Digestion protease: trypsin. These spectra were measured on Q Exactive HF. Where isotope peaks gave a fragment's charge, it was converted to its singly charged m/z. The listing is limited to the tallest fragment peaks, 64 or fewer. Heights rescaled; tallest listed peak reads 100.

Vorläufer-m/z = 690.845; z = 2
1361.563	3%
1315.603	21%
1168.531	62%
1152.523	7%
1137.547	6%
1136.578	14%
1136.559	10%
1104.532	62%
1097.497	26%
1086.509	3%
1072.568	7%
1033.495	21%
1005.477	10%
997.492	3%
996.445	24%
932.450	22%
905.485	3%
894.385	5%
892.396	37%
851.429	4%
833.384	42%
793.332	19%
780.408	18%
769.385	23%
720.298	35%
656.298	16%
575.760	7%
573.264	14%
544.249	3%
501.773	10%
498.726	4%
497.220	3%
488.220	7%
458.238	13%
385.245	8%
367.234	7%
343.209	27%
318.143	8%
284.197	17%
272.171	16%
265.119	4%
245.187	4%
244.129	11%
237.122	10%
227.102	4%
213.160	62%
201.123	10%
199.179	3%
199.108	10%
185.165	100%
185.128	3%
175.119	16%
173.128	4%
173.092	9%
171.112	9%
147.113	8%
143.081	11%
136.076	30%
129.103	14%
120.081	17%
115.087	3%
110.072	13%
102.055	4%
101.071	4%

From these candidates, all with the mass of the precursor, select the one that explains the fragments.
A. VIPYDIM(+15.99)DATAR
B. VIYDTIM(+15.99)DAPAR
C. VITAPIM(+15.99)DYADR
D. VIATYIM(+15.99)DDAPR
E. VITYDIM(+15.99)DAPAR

Answer: D
Matching b and y ions: 3 for A, 5 for B, 6 for C, 14 for D and 4 for E.

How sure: 0.99
Fragment assignments: 136.08 immonium Y; 173.09 internal-AT; 175.12 y1; 185.13 internal-IA; 185.17 a2; 213.16 b2; 237.12 internal-TY-CO; 265.12 internal-TY; 272.17 y2; 284.20 b3; 343.21 y3; 367.23 b4-H2O; 385.25 b4; 458.24 y4; 498.73 y8 2+; 573.26 y5; 575.76 y10-H2O 2+; 656.30 y6-CH4SO; 720.30 y6; 769.39 y7-CH4SO; 833.38 y7; 932.45 y8-CH4SO; 996.45 y8; 1033.50 y9-CH4SO; 1097.50 y9; 1104.53 y10-CH4SO; 1168.53 y10